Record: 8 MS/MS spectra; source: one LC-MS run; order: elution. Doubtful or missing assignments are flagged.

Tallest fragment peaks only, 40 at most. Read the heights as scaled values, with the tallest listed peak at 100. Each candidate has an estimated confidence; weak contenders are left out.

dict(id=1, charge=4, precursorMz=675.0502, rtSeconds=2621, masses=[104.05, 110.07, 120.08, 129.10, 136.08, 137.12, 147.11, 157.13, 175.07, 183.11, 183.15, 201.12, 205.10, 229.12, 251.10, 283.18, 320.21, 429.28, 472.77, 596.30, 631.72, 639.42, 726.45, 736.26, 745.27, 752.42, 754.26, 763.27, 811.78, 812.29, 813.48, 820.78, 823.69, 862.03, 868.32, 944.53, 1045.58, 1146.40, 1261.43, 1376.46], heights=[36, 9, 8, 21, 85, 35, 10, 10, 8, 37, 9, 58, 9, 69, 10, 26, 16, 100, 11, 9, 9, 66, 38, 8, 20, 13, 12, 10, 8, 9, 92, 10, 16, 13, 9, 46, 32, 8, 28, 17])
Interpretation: LDSSEMDHSENEDYTMSSPLPGKK [fairly high, 90%]
Calculated monoisotopic mass: 2696.1582 Da
Precursor neutral mass: 2696.172 Da
Annotation:
147.11: y1 +K
429.28: y4 +PGK
639.42: y6 +PL
320.21: y6(2+)
726.45: y7 +S
813.48: y8 +S
944.53: y9 +M
472.77: y9(2+)
1045.58: y10 +T
823.69: y22(3+)
862.03: y23(3+) +D
229.12: b2 +LD
745.27: b13(2+)
129.10: y1-18
736.26: b13-18(2+)
868.32: b15-18(2+)
201.12: a2
175.07: int SS
283.18: int PGK
104.05: imm. M
110.07: imm. H
136.08: imm. Y

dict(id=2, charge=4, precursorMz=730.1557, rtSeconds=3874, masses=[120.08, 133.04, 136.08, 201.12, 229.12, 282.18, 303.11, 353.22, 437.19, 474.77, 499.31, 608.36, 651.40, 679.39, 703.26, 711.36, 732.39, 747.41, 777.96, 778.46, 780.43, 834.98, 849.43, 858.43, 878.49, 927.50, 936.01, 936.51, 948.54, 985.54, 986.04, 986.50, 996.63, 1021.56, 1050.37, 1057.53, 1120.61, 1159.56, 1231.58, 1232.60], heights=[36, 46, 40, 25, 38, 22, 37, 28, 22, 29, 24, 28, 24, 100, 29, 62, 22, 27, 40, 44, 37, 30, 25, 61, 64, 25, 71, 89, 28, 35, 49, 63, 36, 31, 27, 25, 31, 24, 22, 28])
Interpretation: GRPPSIAPTAVDSNSQTLQPITLELRR [fairly high, 90%]
Calculated monoisotopic mass: 2916.5781 Da
Precursor neutral mass: 2916.594 Da
Annotation:
499.31: y8(2+)
777.96: y13(2+)
834.98: y14(2+) +N
878.49: y15(2+) +S
936.01: y16(2+) +D
985.54: y17(2+) +V
679.39: b7
948.54: b10 +PTA
474.77: b10(2+)
927.50: y16-17(2+)
651.40: a7
282.18: int IAP
778.46: y13(2+) isotope
936.51: y16(2+) isotope
986.04: y17(2+) isotope

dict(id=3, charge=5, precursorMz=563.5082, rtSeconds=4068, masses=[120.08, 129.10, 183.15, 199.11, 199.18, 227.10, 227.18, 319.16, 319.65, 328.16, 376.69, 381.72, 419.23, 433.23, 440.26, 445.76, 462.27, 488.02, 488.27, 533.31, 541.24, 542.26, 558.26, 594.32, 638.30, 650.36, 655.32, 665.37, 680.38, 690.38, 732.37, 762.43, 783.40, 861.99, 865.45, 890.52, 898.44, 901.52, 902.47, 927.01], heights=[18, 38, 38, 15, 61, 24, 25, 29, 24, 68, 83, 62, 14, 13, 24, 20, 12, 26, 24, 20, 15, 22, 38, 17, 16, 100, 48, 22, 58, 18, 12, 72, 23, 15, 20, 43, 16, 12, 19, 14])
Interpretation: QSRGEPPLPEEDLSKLFKPPQPPAR [fairly high, 90%]
Calculated monoisotopic mass: 2812.4872 Da
Precursor neutral mass: 2812.505 Da
Annotation:
440.26: y4
665.37: y6 +PQ
762.43: y7 +P
381.72: y7(2+)
890.52: y8 +K
445.76: y8(2+)
861.99: y15(2+)
650.36: y17(3+) +PE
558.26: b5
655.32: b6 +P
328.16: b6(2+)
376.69: b7(2+) +P
865.45: b8 +L
433.23: b8(2+)
541.24: b5-17
319.16: b6-18(2+)
319.65: b6-17(2+)
199.11: int EP-28
227.10: int EP
120.08: imm. F

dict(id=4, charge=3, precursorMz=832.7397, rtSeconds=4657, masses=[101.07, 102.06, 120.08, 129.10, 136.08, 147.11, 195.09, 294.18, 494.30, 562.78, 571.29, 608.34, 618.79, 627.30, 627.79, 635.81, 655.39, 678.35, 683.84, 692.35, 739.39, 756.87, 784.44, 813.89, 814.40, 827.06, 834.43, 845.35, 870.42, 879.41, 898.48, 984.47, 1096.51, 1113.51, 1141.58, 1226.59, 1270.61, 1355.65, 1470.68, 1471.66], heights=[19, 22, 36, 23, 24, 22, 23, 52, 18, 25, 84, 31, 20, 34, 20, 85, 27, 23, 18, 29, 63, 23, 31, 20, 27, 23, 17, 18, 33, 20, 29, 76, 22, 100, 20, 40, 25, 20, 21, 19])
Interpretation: RKELQENQDEIENMMNSIFK [high, 99%]
Calculated monoisotopic mass: 2495.1785 Da
Precursor neutral mass: 2495.197 Da
Annotation:
147.11: y1 +K
294.18: y2 +F
494.30: y4 +SI
608.34: y5 +N
739.39: y6 +M
870.42: y7 +M
984.47: y8 +N
1113.51: y9 +E
1226.59: y10 +I
1355.65: y11 +E
1470.68: y12 +D
655.39: b5
784.44: b6 +E
898.48: b7 +N
1141.58: b9 +QD
571.29: b9(2+)
1270.61: b10 +E
635.81: b10(2+)
692.35: b11(2+) +I
756.87: b12(2+) +E
813.89: b13(2+) +N
879.41: b14(2+) +M
129.10: y1-18
562.78: b9-17(2+)
627.30: b10-17(2+)
683.84: b11-17(2+)
827.06: precursor-17(3+)
101.07: imm. Q
102.06: imm. E
120.08: imm. F
814.40: b13(2+) isotope

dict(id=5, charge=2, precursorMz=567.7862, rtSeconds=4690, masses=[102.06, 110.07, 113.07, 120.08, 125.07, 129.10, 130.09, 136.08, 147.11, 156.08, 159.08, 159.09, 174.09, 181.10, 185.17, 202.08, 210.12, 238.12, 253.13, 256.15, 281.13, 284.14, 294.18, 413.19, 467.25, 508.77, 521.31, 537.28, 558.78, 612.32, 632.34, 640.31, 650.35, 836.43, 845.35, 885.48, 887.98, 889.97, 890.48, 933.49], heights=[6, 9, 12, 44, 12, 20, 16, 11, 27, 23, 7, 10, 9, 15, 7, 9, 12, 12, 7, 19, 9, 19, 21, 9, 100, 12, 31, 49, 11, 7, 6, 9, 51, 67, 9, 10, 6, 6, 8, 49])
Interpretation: [+43.0058]-GTPWEGGLFK [high, 99%]
Calculated monoisotopic mass: 1133.5506 Da
Precursor neutral mass: 1133.558 Da
Annotation:
147.11: y1 +K
294.18: y2 +F
521.31: y5 +GGL
650.35: y6 +E
836.43: y7 +W
933.49: y8 +P
467.25: y8(2+)
202.08: b2 +[+43.0058]-GT
129.10: y1-18
130.09: y1-17
632.34: y6-18
508.77: y9-18(2+)
281.13: b3-18
174.09: a2
558.78: precursor-18(2+)
256.15: int PW-28
284.14: int PW
413.19: int PWE
640.31: int PWEGGL
102.06: imm. E
120.08: imm. F
159.09: imm. W

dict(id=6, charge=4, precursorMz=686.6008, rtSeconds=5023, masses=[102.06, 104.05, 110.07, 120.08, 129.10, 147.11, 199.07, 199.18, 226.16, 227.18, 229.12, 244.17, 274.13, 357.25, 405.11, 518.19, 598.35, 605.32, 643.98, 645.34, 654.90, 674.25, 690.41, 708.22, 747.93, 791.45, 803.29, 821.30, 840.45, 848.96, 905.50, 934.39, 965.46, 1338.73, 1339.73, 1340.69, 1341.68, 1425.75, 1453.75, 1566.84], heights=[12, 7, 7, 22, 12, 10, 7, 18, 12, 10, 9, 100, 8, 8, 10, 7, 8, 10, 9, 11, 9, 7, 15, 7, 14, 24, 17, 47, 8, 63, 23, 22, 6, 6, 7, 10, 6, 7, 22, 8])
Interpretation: IC[+57.0215]EDSSELLDSDALNRPLNIMIPK [high, 99%]
Calculated monoisotopic mass: 2742.3568 Da
Precursor neutral mass: 2742.374 Da
Annotation:
147.11: y1 +K
244.17: y2 +P
357.25: y3 +I
598.35: y10(2+)
654.90: y11(2+) +L
690.41: y12(2+) +A
747.93: y13(2+) +D
791.45: y14(2+) +S
848.96: y15(2+) +D
905.50: y16(2+) +L
274.13: b2 +IC[+57.0215]
518.19: b4 +ED
821.30: b7 +SSE
934.39: b8 +L
129.10: y1-18
226.16: y2-18
840.45: y15-17(2+)
674.25: b6-18
803.29: b7-18
199.18: int LL-28
227.18: int LL
229.12: int LD
405.11: int C[+57.0215]ED
102.06: imm. E
104.05: imm. M

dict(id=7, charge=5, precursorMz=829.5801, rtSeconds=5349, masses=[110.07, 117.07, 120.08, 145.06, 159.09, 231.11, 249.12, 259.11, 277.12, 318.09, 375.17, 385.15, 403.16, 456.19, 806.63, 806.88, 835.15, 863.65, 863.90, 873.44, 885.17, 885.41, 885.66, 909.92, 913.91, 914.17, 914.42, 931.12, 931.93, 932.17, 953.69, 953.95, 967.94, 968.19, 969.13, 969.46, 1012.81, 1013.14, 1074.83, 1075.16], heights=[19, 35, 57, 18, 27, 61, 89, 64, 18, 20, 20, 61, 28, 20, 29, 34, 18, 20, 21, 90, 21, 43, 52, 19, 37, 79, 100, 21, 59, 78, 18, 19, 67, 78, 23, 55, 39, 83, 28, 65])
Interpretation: EFGSADSDLWMDYMKEELNHPLGRPENC[+57.0215]GQIYWR [low, 60%]; something else [low, 40%]
Precursor neutral mass: 4142.864 Da
Annotation:
873.44: y14(2+)
969.13: y23(3+)
1012.81: y24(3+) +M
1074.83: y25(3+) +W
277.12: b2 +EF
259.11: b2-18
403.16: b4-18
249.12: a2
318.09: int DSD
110.07: imm. H
120.08: imm. F
159.09: imm. W
1013.14: y24(3+) isotope
1075.16: y25(3+) isotope

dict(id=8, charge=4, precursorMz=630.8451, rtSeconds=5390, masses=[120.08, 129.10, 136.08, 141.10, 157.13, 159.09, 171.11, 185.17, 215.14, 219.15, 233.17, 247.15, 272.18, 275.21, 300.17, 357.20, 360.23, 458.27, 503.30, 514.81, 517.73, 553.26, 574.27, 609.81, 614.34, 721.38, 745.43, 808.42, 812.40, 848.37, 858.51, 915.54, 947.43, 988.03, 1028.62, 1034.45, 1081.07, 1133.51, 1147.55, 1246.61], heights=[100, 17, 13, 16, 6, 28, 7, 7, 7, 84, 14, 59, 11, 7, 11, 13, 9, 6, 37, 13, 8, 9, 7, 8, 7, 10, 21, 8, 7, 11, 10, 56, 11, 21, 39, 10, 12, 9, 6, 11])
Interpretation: VFLWGSFRDNNGVIGLLEPMKK [fairly high, 90%]
Calculated monoisotopic mass: 2519.3359 Da
Precursor neutral mass: 2519.351 Da
Annotation:
275.21: y2 +KK
503.30: y4 +PM
745.43: y6 +LE
858.51: y7 +L
915.54: y8 +G
458.27: y8(2+)
1028.62: y9 +I
514.81: y9(2+)
988.03: y18(2+)
1081.07: y19(2+) +W
247.15: b2 +VF
360.23: b3 +L
129.10: y1-18
614.34: y5-18
219.15: a2
171.11: int IG
272.18: int LW-28
300.17: int LW
357.20: int LWG
120.08: imm. F
159.09: imm. W

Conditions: Taxonomy: Homo sapiens. Sample details: extract: whole proteome; method: triplex SILAC (light/medium/heavy), basic reversed-phase fractionation, Q Exactive; silac mix: light DMSO, medium lenalidomide 1 uM, heavy lenalidomide 10 uM; fraction: 14. Digestion protease: trypsin. These are HCD spectra.